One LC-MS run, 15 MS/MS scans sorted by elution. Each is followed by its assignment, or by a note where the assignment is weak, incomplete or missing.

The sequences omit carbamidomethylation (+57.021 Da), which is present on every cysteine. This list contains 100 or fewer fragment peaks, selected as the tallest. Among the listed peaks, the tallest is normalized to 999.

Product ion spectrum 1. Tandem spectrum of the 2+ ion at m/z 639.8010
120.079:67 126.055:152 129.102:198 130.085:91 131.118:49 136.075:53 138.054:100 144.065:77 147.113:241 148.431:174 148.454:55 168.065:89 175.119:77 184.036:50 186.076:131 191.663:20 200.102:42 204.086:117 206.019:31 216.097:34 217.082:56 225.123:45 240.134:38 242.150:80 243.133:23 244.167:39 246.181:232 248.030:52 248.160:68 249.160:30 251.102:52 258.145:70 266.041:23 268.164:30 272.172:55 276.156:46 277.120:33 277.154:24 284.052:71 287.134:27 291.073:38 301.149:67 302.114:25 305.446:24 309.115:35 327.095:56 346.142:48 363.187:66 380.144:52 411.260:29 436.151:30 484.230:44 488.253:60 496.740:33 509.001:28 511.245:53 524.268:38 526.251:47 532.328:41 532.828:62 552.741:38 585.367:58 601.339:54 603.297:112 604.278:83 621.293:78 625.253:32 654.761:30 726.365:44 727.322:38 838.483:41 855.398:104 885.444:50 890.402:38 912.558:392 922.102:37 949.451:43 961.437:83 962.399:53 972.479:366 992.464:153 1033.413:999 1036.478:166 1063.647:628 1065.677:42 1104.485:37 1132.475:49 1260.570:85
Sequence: ASQHELETDVK with a sodium ion in place of a proton (+21.982 Da); the site is not settled - 90%
Interpreted peaks:
147.113 → y(1)
246.181 → y(2)
484.230 → y(4)
726.365 → y(6)
855.398 → y(7)
992.464 → y(8)
496.740 → y(8)^2+
604.278 → y(10)^2+
287.134 → b(3)
277.120 → b(5)^2+
1033.413 → b(9)
1132.475 → b(10)
129.102 → y(1)-H2O
130.085 → y(1)-NH3
1104.485 → a(10)

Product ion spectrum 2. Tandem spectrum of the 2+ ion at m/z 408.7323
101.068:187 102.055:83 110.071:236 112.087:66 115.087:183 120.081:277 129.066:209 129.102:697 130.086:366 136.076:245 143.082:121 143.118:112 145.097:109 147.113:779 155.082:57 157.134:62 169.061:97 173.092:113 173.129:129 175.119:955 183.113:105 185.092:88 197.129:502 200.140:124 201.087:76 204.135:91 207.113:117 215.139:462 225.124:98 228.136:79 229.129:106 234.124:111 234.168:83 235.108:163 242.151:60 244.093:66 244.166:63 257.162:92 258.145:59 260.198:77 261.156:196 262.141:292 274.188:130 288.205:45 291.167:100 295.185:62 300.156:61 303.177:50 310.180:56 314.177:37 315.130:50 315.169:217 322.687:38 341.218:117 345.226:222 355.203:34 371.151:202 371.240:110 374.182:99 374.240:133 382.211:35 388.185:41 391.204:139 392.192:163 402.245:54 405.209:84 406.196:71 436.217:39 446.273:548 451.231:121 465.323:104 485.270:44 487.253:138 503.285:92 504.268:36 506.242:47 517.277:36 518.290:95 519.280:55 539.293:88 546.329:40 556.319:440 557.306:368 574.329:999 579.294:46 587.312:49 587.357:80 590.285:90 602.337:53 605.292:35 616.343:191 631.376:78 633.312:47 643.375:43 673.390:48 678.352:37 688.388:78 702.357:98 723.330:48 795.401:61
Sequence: AAVAELNK via the M+1 peak - 90%
Interpreted peaks:
147.113 → y(1)
261.156 → y(2)
374.240 → y(3)
503.285 → y(4)
673.390 → y(6)
143.082 → b(2)
242.151 → b(3)
129.102 → y(1)-H2O
130.086 → y(1)-NH3
485.270 → y(4)-H2O
115.087 → a(2)
300.156 → VAE internal
102.055 → E immonium

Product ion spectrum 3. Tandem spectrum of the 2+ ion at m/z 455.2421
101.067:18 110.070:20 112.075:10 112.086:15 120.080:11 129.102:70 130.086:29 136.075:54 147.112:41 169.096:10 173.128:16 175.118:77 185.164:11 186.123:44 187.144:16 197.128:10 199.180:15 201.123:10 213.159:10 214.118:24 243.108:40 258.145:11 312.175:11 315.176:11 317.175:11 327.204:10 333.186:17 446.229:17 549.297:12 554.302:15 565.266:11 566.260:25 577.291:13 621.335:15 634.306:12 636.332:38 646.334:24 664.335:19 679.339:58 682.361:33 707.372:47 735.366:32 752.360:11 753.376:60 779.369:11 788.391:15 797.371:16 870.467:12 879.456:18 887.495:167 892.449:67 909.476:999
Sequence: NVLVESAR with a sodium ion in place of a proton (+21.982 Da); the site is not settled - 90%
Interpreted peaks:
175.118 → y(1)
333.186 → y(3)
214.118 → b(2)
327.204 → b(3)
577.291 → b(5)
664.335 → b(6)
735.366 → b(7)
315.176 → y(3)-H2O
565.266 → y(5)-H2O
566.260 → y(5)-NH3
679.339 → y(6)-NH3
186.123 → a(2)
549.297 → a(5)
636.332 → a(6)
707.372 → a(7)
446.229 → p-H2O^2+
909.476 → p
112.086 → R-NH3 immonium

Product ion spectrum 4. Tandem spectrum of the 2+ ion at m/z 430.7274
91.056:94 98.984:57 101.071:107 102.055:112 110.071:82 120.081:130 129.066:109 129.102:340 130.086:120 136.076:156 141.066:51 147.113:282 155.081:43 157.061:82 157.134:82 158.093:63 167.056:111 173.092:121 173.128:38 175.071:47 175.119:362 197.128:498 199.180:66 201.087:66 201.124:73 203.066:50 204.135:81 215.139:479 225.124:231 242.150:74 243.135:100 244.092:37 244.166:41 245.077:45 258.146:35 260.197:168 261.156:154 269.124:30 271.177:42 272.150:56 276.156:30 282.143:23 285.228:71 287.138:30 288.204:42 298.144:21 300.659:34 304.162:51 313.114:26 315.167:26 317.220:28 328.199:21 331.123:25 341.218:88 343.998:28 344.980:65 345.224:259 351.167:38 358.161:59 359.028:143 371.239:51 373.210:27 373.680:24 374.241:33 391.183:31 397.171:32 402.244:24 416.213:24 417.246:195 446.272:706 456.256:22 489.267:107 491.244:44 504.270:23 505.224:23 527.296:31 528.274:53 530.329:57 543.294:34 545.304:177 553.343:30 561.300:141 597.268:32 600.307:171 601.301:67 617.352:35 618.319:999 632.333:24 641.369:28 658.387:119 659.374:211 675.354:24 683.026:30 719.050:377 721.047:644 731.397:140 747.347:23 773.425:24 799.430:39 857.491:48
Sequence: GALEDINK via the M+1 peak - 80%
Interpreted peaks:
147.113 → y(1)
261.156 → y(2)
374.241 → y(3)
489.267 → y(4)
731.397 → y(6)
129.066 → b(2)
242.150 → b(3)
129.102 → y(1)-H2O
130.086 → y(1)-NH3
101.071 → a(2)
358.161 → LED internal
102.055 → E immonium

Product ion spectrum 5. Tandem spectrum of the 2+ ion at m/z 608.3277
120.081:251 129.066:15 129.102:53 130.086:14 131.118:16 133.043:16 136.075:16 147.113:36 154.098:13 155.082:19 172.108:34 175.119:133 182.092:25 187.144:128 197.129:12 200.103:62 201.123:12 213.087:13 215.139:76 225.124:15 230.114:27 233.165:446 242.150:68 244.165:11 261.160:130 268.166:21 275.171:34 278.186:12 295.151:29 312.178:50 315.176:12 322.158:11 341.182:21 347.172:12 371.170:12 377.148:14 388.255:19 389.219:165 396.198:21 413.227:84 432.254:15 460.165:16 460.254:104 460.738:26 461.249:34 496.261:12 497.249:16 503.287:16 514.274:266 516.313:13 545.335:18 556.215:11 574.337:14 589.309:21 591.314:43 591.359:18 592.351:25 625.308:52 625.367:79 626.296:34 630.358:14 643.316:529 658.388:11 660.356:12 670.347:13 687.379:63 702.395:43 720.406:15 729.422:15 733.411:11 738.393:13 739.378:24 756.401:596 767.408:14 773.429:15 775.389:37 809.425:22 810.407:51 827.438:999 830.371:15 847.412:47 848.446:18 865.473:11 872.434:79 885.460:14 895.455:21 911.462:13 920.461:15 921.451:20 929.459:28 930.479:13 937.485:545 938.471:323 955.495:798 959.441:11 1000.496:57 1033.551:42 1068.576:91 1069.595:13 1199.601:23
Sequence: unknown

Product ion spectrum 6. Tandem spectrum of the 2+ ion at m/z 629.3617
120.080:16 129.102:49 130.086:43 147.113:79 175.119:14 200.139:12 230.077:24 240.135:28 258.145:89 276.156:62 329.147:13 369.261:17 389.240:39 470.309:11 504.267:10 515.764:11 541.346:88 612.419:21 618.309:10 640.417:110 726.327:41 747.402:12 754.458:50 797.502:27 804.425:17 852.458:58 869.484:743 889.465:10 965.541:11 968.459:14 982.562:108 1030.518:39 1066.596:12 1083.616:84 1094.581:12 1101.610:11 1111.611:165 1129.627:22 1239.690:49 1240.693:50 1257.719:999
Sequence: none found

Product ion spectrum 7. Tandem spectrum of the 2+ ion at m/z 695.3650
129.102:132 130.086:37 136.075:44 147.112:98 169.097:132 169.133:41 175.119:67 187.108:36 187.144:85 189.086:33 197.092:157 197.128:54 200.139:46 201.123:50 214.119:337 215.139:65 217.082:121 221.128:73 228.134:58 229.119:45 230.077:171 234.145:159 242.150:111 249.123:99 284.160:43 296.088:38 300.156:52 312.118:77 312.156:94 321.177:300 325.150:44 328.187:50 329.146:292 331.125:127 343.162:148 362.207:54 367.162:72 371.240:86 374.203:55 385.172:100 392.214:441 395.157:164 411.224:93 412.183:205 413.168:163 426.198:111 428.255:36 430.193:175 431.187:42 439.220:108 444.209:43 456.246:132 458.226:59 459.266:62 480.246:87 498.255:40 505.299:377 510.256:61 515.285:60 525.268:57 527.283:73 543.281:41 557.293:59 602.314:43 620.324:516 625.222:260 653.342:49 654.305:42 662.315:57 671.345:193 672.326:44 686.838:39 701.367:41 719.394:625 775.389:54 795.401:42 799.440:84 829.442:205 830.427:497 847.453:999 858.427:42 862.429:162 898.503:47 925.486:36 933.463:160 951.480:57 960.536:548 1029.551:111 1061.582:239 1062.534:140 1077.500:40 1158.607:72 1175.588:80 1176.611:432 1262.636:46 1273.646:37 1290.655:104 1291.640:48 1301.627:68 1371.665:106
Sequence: unassigned

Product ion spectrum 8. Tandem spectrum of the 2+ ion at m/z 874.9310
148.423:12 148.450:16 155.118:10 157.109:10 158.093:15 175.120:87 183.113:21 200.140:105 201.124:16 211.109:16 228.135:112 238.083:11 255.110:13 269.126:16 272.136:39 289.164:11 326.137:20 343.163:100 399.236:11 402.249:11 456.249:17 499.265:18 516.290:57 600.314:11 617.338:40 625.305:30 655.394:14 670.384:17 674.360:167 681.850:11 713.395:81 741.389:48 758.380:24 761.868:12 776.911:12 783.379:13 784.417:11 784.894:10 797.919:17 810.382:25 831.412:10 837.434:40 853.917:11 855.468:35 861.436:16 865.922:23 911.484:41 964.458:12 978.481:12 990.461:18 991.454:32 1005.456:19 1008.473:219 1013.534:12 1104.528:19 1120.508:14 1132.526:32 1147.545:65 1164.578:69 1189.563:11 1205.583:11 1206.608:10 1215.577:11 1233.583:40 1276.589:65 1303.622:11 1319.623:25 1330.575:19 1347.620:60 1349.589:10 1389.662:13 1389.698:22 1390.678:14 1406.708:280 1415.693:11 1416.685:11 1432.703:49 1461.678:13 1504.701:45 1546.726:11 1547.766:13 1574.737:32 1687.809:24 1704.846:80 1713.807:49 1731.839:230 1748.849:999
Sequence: NLDIEWPTYTNLNR - 75%
Interpreted peaks:
175.120 → y(1)
289.164 → y(2)
402.249 → y(3)
516.290 → y(4)
617.338 → y(5)
1164.578 → y(9)
1406.708 → y(11)
228.135 → b(2)
343.163 → b(3)
456.249 → b(4)
1132.526 → b(9)
1233.583 → b(10)
1347.620 → b(11)
1574.737 → b(13)
157.109 → y(1)-H2O
158.093 → y(1)-NH3
272.136 → y(2)-NH3
499.265 → y(4)-NH3
600.314 → y(5)-NH3
1147.545 → y(9)-NH3
1276.589 → y(10)-NH3
1389.662 → y(11)-NH3
1504.701 → y(12)-NH3
211.109 → b(2)-NH3
326.137 → b(3)-NH3
1215.577 → b(10)-H2O
1330.575 → b(11)-NH3
200.140 → a(2)
1205.583 → a(10)
1319.623 → a(11)
865.922 → p-H2O^2+

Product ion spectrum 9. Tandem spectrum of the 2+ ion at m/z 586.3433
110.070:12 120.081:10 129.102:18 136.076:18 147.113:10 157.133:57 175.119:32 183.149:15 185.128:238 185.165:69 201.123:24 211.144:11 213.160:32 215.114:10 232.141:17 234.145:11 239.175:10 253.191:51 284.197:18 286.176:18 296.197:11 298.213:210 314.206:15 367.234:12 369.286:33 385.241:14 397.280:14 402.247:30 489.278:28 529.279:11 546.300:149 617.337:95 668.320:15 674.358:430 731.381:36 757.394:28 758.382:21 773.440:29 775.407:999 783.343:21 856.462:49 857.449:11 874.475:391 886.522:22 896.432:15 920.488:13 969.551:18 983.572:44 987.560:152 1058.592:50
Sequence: no reliable match

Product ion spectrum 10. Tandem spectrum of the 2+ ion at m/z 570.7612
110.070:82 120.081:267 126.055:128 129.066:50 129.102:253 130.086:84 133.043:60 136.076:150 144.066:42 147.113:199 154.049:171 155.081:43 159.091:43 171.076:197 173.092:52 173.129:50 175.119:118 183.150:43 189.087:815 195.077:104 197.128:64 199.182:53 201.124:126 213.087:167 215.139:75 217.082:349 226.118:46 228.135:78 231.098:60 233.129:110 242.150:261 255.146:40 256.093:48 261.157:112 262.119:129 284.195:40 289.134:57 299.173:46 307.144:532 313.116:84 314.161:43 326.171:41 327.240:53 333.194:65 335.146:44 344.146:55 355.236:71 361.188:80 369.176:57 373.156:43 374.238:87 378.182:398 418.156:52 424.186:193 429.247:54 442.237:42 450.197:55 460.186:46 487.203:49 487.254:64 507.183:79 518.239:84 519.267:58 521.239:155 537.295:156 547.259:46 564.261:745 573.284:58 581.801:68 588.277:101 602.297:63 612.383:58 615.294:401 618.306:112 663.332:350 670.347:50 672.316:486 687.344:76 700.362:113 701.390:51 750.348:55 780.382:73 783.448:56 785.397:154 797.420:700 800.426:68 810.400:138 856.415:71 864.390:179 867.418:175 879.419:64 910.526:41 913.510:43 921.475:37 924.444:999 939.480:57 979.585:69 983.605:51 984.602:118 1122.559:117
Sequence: unidentified

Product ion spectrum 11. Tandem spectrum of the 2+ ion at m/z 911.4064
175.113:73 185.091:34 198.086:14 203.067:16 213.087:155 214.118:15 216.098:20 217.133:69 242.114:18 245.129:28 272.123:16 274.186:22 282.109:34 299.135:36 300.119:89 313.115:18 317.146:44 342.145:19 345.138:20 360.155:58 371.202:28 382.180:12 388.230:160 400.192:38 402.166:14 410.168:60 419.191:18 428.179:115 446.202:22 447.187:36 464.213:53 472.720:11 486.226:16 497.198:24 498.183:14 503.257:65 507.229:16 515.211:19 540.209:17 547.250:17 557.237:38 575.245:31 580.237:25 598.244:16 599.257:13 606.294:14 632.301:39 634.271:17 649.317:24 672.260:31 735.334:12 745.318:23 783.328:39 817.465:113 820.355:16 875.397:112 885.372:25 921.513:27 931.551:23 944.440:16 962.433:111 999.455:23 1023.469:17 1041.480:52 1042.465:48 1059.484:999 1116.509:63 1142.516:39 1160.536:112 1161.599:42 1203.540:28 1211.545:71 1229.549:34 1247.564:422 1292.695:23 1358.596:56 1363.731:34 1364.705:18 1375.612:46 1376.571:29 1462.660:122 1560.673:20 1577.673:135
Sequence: FPDSQSTPAGW(ox)EDNVR - 55% or FPDSQSTP(ox)AGWEDNVR - 10%
Interpreted peaks (best match):
274.186 → y(2)
388.230 → y(3)
503.257 → y(4)
632.301 → y(5)
962.433 → y(8)
1059.484 → y(9)
1160.536 → y(10)
1247.564 → y(11)
1375.612 → y(12)
1462.660 → y(13)
1577.673 → y(14)
245.129 → b(2)
360.155 → b(3)
447.187 → b(4)
575.245 → b(5)
371.202 → y(3)-NH3
486.226 → y(4)-NH3
472.720 → y(8)-H2O^2+
1041.480 → y(9)-H2O
1042.465 → y(9)-NH3
1142.516 → y(10)-H2O
1229.549 → y(11)-H2O
1358.596 → y(12)-NH3
342.145 → b(3)-H2O
557.237 → b(5)-H2O
745.318 → b(7)-H2O
217.133 → a(2)
419.191 → a(4)
547.250 → a(5)
185.091 → PD-CO internal
198.086 → SQ-H2O internal
203.067 → DS internal
213.087 → PD internal
214.118 → NV internal
216.098 → SQ internal
282.109 → PDS-H2O internal
299.135 → QST-H2O internal
300.119 → PDS internal
317.146 → QST internal
428.179 → PDSQ internal
515.211 → PDSQS internal
672.260 → PAGW(ox)ED internal

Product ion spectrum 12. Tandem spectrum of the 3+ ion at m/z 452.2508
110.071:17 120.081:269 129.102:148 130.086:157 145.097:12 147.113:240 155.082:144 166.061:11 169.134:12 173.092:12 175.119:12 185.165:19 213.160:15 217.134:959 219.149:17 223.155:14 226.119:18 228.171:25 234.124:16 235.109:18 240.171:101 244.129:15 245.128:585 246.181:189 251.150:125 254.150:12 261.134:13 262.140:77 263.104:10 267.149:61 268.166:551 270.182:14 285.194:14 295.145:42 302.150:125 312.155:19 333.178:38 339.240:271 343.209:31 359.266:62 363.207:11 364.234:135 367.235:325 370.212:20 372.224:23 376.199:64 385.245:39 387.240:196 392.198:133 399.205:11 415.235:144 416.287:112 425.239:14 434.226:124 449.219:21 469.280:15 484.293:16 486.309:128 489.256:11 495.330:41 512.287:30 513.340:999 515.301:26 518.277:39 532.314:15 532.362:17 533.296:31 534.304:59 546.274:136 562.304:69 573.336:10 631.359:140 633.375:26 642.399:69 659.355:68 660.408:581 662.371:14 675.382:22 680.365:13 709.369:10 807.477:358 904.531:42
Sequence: unknown

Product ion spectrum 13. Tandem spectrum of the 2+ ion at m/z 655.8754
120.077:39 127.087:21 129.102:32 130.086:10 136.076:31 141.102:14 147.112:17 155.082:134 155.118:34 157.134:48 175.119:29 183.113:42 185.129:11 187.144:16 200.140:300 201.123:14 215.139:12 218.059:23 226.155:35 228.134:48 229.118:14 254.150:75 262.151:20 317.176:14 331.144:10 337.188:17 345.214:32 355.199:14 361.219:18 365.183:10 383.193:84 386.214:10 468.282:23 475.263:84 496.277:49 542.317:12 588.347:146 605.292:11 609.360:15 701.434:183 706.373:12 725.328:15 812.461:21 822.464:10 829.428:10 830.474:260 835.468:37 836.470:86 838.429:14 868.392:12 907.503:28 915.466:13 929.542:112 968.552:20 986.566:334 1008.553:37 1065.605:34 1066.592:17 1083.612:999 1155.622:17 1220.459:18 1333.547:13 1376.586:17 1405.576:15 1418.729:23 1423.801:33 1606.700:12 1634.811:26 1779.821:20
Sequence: no peptide assigned

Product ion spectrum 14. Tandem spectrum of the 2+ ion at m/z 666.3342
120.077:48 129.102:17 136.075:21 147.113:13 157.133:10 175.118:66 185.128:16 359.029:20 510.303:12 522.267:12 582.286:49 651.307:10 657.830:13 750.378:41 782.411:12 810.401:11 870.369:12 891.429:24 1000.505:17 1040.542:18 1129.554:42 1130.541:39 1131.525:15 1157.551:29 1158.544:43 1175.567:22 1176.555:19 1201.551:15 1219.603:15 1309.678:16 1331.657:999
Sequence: LAFLDVEAFER and a sodium ion in place of a proton (+21.982 Da), position not fixed by the fragments - 90%
Interpreted peaks:
175.118 → y(1)
522.267 → y(4)
651.307 → y(5)
750.378 → y(6)
185.128 → b(2)
582.286 → b(5)
810.401 → b(7)
1157.551 → b(10)
870.369 → y(7)-NH3
1201.551 → y(10)-NH3
157.133 → a(2)
1129.554 → a(10)
1331.657 → p

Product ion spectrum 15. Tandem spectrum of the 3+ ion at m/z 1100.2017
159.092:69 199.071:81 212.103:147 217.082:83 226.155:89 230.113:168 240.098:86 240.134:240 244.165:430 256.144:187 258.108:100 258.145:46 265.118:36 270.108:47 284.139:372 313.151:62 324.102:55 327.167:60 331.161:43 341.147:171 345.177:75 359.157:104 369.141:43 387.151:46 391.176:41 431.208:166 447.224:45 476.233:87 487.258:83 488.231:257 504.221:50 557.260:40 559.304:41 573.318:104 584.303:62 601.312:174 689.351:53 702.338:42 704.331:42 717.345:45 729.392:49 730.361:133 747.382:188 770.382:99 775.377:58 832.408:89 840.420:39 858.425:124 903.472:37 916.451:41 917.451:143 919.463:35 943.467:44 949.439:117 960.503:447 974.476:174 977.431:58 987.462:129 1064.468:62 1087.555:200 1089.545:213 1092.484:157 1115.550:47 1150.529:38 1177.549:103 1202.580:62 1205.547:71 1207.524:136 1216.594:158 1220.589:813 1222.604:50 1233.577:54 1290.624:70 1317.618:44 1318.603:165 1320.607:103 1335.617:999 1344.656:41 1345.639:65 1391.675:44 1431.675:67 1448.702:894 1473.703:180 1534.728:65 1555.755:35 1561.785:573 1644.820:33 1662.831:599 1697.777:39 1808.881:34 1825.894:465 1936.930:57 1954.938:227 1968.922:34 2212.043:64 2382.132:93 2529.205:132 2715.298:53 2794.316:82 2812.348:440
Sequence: AADVKPWFGIEQEYTLLDMEGRP(ox)FGWPK via the M+2 peak - 60% or AADVKPWFGIEQEYTLLDMEGRPFGW(ox)PK via the M+2 peak - 30%
Interpreted peaks (best match):
244.165 → y(2)
747.382 → y(6)
960.503 → y(8)
1089.545 → y(9)
1220.589 → y(10)
1335.617 → y(11)
1448.702 → y(12)
1561.785 → y(13)
1662.831 → y(14)
1825.894 → y(15)
1954.938 → y(16)
2212.043 → y(18)
2382.132 → y(20)
2529.205 → y(21)
2715.298 → y(22)
2812.348 → y(23)
258.108 → b(3)
226.155 → y(2)-H2O
730.361 → y(6)-NH3
1202.580 → y(10)-H2O
1431.675 → y(12)-NH3
1644.820 → y(14)-H2O
1808.881 → y(15)-NH3
1936.930 → y(16)-H2O
2794.316 → y(23)-H2O
240.098 → b(3)-H2O
916.451 → b(16)-NH3^2+
230.113 → a(3)
256.144 → PW-CO internal
265.118 → YT internal
284.139 → PW internal
369.141 → EQE-H2O internal
387.151 → EQE internal
391.176 → WFG internal
431.208 → PWF internal
447.224 → FGIE internal
488.231 → PWFG internal
504.221 → P(ox)FGW internal
559.304 → KPWF internal
601.312 → PWFGI internal
159.092 → W immonium

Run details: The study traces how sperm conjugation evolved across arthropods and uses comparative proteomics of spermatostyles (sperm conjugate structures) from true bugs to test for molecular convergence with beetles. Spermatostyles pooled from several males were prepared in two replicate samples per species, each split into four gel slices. Sample conditions: organism: Lepyronia quadrangularis; material: spermatostyles (pooled from several males); extract: SDS-PAGE gel slice, in-gel tryptic digest; fraction: gel slice 3. The enzyme used for digestion was trypsin. The experiment used Orbitrap Fusion Lumos as its mass spectrometer.